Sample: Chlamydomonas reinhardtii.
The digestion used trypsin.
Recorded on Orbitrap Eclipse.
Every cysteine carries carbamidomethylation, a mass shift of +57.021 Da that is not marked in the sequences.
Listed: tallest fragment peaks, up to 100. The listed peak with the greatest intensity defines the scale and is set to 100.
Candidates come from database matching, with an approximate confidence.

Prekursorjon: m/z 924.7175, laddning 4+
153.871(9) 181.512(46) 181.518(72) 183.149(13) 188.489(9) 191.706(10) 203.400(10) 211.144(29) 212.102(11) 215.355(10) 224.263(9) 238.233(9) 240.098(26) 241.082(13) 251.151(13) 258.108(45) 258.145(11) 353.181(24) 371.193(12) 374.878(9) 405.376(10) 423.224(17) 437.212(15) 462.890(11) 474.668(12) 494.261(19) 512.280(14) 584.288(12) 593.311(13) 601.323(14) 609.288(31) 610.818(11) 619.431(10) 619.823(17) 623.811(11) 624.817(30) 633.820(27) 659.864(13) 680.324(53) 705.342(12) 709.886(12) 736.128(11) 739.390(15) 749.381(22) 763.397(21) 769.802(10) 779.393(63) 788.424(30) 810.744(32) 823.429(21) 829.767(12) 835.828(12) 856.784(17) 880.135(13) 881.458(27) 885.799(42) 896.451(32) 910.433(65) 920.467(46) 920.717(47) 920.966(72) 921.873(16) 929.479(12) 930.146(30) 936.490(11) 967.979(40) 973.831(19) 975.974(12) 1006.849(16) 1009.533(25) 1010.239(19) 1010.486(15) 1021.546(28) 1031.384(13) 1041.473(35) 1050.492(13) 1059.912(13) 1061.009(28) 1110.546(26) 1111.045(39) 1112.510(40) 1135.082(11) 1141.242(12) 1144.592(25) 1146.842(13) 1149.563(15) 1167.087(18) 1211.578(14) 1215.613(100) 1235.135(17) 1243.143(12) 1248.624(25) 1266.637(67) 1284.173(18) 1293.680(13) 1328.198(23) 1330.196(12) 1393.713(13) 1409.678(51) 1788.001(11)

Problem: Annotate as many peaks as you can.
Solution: {"y(3) +FEK": 423.224, "y(4) +A": 494.261, "y(5) +D": 609.288, "y(6) +A": 680.324, "y(7) +V": 779.393, "y(8) +M": 910.433, "y(9) +M": 1041.473, "y(10) +A": 1112.510, "y(11) +V": 1211.578, "y(13) +PT": 1409.678, "y(13)^2": 705.342, "y(17)^2": 967.979, "y(19)^2 +AD": 1061.009, "y(20)^2 +V": 1110.546, "y(21)^2 +L": 1167.087, "y(22)^2 +P": 1215.613, "y(22)^3": 810.744, "b(2) +EQ": 258.108, "b(3) +L": 371.193, "b(9)^2": 584.288, "b(10) +V": 1266.637, "b(10)^2": 633.820, "b(13)^2 +PLV": 788.424, "b(15)^2 +AD": 881.458, "b(21)^2": 1243.143, "b(23)^2 +VA": 1328.198, "b(23)^3": 885.799, "b(24)^2 +M": 1393.713, "b(24)^3": 929.479, "y(2)-H2O": 258.145, "b(2)-H2O": 240.098, "b(2)-NH3": 241.082, "b(3)-H2O": 353.181, "b(9)-H2O": 1149.563, "b(10)-H2O": 1248.624, "b(10)-H2O^2": 624.817, "b(19)-H2O^2": 1135.082, "b(22)-NH3^2": 1284.173, "precursor-NH3^4": 920.467, "int. PL-CO": 183.149, "int. PL": 211.144, "int. IH": 251.151, "int. ADIH": 437.212, "precursor-NH3^4 13C": 920.717, "precursor-NH3^4 13C2": 920.966, "y(20)^2 13C": 1111.045}

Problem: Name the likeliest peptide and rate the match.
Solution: EQLFKDKYDVPLVADIHFQPTVAMMVADAFEK
Conf.: 99%
Competing matches: n/a